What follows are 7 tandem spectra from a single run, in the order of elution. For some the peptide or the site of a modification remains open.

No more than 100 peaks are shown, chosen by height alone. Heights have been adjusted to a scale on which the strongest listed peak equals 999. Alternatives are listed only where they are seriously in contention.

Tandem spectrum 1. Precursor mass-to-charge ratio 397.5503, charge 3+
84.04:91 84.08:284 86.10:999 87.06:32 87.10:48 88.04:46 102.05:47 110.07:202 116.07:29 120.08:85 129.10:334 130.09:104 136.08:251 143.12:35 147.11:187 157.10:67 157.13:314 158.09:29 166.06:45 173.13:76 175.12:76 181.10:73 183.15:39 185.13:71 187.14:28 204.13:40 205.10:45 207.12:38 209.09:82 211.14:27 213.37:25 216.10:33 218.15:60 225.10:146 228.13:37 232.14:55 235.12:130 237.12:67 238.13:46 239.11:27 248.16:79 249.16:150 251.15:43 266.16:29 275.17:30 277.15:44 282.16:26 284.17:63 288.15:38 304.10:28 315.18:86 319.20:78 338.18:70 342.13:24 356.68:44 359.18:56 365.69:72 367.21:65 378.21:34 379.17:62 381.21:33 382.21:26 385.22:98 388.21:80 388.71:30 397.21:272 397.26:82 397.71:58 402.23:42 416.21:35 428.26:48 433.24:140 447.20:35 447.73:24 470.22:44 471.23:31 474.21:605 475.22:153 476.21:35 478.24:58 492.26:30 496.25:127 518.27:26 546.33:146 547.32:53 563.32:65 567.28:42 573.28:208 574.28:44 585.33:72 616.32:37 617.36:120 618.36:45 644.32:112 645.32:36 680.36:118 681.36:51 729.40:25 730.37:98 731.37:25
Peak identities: y1 +K 147.11; y2 +A 218.15; y3 +T 319.20; y4 +N 433.24; y5 +L 546.33; y6 +A 617.36; b2 +RM 288.15; b3 +A 359.18; b4 +D 474.21; b5 +V 573.28; b6 +A 644.32; y1-H2O 129.10; y1-NH3 130.09; y4-NH3 416.21; b9-NH3++ 478.24; a6 616.32; imm. K-NH3 84.08; imm. L/I 86.10; imm. N 87.06; imm. D 88.04; imm. L/I M+1 87.10; b4 M+1 475.22; b5 M+1 574.28; y6 M+1 618.36; b6 M+1 645.32
Suggested sequence: RMADVALNTAK as its M+1 isotope (0.99)

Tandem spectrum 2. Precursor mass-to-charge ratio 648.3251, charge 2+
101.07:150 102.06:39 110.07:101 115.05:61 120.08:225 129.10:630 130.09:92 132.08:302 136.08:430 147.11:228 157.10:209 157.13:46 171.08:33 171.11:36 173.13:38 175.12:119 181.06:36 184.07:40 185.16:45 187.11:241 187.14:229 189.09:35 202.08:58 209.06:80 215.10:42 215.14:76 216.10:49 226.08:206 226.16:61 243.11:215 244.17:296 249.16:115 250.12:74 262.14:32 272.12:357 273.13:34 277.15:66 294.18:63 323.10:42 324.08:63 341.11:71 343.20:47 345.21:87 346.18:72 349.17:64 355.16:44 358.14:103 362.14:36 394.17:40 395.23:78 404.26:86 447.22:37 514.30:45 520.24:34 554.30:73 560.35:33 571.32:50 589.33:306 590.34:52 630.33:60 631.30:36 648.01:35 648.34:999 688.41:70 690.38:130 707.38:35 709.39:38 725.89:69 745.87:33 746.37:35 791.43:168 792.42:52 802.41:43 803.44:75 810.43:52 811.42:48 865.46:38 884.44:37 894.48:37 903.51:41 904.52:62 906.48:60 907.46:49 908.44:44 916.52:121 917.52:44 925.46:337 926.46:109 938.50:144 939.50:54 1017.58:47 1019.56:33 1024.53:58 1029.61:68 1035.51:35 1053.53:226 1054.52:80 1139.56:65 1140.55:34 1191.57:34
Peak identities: y1 +K 147.11; y2 +F 294.18; y3 +T 395.23; y6 +NSL 709.39; y7 +T 810.43; y8 +N[+0.9840] 925.46; y9 +V 1024.53; y10 +D 1139.56; b2 +GV 157.10; b3 +D 272.12; y1-NH3 130.09; y2-NH3 277.15; y7-H2O 792.42; y8-H2O 907.46; y8-NH3 908.44; a2 129.10; imm. F 120.08; b3 M+1 273.13; y8 M+1 926.46
Suggested sequence: GVDVN[+0.9840]TNSLTFK (0.55); else GVDVNTN[+0.9840]SLTFK (0.45)
Too few site-determining ions to place the modification firmly.

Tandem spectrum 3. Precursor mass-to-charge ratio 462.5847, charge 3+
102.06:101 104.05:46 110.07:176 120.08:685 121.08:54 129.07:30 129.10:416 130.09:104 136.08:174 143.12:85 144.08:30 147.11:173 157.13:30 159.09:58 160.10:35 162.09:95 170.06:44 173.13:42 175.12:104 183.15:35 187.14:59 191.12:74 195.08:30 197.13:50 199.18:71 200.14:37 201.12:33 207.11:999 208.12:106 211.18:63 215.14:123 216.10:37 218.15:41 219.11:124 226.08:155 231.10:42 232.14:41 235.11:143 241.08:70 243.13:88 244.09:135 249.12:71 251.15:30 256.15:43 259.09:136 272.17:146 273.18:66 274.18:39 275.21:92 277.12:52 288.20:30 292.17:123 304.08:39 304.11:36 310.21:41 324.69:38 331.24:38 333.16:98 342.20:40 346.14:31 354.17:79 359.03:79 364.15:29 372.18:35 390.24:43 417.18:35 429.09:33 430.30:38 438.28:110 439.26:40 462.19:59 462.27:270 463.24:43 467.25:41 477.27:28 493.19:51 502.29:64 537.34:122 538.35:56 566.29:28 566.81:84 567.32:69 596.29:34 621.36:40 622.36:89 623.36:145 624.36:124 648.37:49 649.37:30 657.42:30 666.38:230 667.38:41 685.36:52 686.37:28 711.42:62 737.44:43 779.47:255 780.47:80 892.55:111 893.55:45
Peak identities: y1 +K 147.11; y2 +K 275.21; y3 +Y 438.28; y4 +V 537.34; y5 +E 666.38; y6 +L 779.47; y6++ 390.24; y7 +I 892.55; b2 +SF 235.11; b3 +E 364.15; b4 +E 493.19; y1-H2O 129.10; y1-NH3 130.09; y5-H2O 648.37; y5-H2O++ 324.69; y8-H2O++ 502.29; y9-H2O++ 566.81; b3-H2O 346.14; a2 207.11; internal EI-CO 215.14; internal EE-CO 231.10; internal EE-H2O 241.08; internal EI 243.13; internal FE-CO 249.12; internal EE 259.09; internal FE 277.12; internal YK 292.17; internal LEV 342.20; internal EEI-H2O 354.17; internal EEI 372.18; imm. E 102.06; imm. F 120.08; imm. Y 136.08; imm. F M+1 121.08; a2 M+1 208.12; y4 M+1 538.35; y9-H2O++ M+1 567.32; y5-H2O M+1 649.37; y5 M+1 667.38; y6 M+1 780.47; y7 M+1 893.55
Suggested sequence: SFEEILEVYKK as its M+1 isotope (0.99)

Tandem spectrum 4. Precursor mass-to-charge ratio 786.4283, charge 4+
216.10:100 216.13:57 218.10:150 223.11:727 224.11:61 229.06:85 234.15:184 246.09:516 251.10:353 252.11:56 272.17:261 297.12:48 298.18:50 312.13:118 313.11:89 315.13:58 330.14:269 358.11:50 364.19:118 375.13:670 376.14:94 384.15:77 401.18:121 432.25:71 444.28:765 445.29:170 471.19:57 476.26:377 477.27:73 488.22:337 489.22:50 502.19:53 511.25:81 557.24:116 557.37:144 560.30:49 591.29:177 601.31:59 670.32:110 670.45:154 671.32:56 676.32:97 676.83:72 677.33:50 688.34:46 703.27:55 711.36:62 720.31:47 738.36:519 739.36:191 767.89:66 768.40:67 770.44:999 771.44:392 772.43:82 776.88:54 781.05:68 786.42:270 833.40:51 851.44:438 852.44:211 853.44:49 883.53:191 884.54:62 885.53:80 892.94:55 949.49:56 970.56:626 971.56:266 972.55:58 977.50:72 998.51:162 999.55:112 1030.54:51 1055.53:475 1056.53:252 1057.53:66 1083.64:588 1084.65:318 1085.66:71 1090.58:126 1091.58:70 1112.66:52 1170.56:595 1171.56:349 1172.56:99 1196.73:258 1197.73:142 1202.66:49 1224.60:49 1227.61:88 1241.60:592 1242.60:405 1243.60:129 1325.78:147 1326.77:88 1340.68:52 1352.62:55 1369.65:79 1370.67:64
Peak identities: y2 +SK 234.15; y4 +PI 444.28; y5 +I 557.37; y6 +L 670.45; y8 +NT 885.53; y10 +IN 1112.66; b2 +SY 251.10; b3 +I 364.19; b11 1227.61; b12 +I 1340.68; b16++ 892.94; b17++ +I 949.49; y2-H2O 216.13; a2 223.11; a2 M+1 224.11; b2 M+1 252.11; y4 M+1 445.29
Suggested sequence: SYIVNVDHIDAINSKDIMINNTLIPISK as its M+2 isotope (0.90)

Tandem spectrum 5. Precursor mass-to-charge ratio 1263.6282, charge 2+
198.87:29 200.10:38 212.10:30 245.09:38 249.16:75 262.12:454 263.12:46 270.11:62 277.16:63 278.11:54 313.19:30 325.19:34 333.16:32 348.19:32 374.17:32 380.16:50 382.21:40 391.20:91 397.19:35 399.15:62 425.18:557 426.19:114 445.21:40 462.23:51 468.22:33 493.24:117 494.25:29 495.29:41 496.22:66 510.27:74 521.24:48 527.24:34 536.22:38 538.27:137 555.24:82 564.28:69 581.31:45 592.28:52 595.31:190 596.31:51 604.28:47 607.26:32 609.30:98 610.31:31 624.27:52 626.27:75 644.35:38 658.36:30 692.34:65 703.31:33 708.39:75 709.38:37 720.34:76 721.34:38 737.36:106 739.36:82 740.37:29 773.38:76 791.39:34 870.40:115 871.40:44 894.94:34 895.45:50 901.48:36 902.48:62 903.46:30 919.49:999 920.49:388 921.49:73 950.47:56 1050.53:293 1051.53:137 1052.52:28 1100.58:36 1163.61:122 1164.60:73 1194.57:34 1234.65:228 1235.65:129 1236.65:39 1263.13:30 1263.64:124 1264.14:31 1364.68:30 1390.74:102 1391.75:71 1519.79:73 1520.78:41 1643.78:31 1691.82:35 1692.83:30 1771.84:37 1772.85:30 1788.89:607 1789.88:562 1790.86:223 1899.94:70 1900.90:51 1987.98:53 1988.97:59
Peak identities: y5 595.31; y6 +I 708.39; y8 +PN 919.49; y9 +M 1050.53; y10 +L 1163.61; y11 +A 1234.65; y13 +GV 1390.74; y14 +E 1519.79; y16 +GD 1691.82; y17 +P 1788.89; y17++ 894.94; b2 +FN 262.12; b3 +Y 425.18; b4 +I 538.27; b5 +A 609.30; b6 +Q 737.36; y8-H2O 901.48; y12-H2O++ 658.36; y17-NH3 1771.84; b2-NH3 245.09; b4-NH3 521.24; b5-NH3 592.28; b6-NH3 720.34; a3 397.19; a4 510.27; a5 581.31; parent++ 1263.13; internal AQ 200.10; internal PN 212.10; internal YI-CO 249.16; internal PGD 270.11; internal YI 277.16; internal NY 278.11; internal IAQ 313.19; internal PNI 325.19; internal YIA 348.19; internal PNIG 382.21; internal NYI 391.20; internal PGDE 399.15; internal NYIA 462.23; internal PNIGI 495.29; internal PGDEGV 555.24; b2 M+1 263.12; b3 M+1 426.19; y5 M+1 596.31; b5 M+1 610.31; b6-NH3 M+1 721.34; y17++ M+1 895.45; y8-H2O M+1 902.48; y8 M+1 920.49; y8 M+2 921.49; y9 M+1 1051.53; y9 M+2 1052.52; y11 M+1 1235.65; y11 M+2 1236.65; y13 M+1 1391.75; y16 M+1 1692.83; y17-NH3 M+1 1772.85
Suggested sequence: FNYIAQPGDEGVALMPNIGIYDK as its M+1 isotope (0.99)

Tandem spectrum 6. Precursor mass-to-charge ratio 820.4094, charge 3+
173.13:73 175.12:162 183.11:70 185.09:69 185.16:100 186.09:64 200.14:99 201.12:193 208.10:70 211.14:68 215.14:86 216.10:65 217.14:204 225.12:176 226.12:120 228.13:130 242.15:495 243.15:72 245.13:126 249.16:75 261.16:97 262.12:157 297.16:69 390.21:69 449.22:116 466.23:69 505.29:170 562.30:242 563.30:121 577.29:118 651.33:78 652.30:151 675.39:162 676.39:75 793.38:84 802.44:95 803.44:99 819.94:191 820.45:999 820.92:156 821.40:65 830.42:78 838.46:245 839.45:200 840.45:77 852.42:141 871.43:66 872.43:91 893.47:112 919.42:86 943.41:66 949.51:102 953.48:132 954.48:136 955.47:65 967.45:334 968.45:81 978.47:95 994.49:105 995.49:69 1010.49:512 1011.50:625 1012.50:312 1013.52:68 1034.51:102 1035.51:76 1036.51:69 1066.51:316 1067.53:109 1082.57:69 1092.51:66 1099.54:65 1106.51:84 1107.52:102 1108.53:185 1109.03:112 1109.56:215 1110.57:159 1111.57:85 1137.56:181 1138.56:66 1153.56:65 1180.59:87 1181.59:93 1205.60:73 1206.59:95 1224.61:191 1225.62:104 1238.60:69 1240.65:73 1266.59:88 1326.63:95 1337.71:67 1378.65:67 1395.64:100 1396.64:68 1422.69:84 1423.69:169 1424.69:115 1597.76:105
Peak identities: y2 +NK 261.16; y4 +PF 505.29; y6 +GL 675.39; y8 +FA 893.47; y10++ +ET 562.30; y11 +G 1180.59; y20++ 1099.54; b2 +NF 262.12; b8 919.42; y6 M+1 676.39; y11 M+1 1181.59
Suggested sequence: NFN[+0.9840]KDGEIFNVGETFAGLPFNK (0.30); else NFNKDGEIFNVGETFAGLPFNK as its M+1 isotope (0.05)
Deamidation and a 13C precursor both add about 1 Da.

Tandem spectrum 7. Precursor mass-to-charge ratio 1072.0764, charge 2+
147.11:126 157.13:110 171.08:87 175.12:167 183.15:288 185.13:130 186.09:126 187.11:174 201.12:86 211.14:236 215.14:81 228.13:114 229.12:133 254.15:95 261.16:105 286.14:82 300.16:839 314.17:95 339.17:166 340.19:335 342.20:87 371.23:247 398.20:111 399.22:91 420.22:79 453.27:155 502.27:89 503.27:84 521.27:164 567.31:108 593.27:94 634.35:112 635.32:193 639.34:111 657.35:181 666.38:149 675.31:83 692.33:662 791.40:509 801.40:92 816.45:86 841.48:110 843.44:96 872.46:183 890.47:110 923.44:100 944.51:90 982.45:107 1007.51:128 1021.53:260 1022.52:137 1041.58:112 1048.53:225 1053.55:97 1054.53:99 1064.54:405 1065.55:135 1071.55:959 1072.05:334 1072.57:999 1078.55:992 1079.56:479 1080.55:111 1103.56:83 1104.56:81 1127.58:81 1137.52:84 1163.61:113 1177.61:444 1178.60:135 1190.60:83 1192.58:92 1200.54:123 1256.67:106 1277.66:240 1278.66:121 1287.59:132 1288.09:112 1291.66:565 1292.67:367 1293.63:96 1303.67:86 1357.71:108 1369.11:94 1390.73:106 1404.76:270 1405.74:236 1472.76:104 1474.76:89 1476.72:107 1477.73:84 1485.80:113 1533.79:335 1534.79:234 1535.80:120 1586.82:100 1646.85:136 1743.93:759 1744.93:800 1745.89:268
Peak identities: y1 +R 175.12; y4 +GST 420.22; y5 +T 521.27; y6 +L 634.35; y9 +PEF 1007.51; y10 +G 1064.54; y11 +V 1163.61; y12 +N 1277.66; y13 +I 1390.73; b2 +IA 185.13; b3 +D 300.16; a2 157.13; y10 M+1 1065.55; y12 M+1 1278.66
Suggested sequence: IADIPIEINVGPEFLTGSTR as its M+1 isotope (0.99)

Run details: The sample was taken from Maribacter sp. MAR_2009_72. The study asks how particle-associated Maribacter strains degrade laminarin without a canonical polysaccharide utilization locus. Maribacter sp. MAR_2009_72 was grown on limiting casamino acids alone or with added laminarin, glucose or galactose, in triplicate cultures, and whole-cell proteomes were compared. The sample: strain: MAR_2009_72 (DSM 29384); material: cells; medium: HaHa_100V with 0.3 g/L casamino acids; treatment: galactose; dose: 2 g/L; time: harvest at OD600 0.25. Protease used: trypsin. Spectra were acquired by HCD fragmentation; the instrument was Q Exactive HF.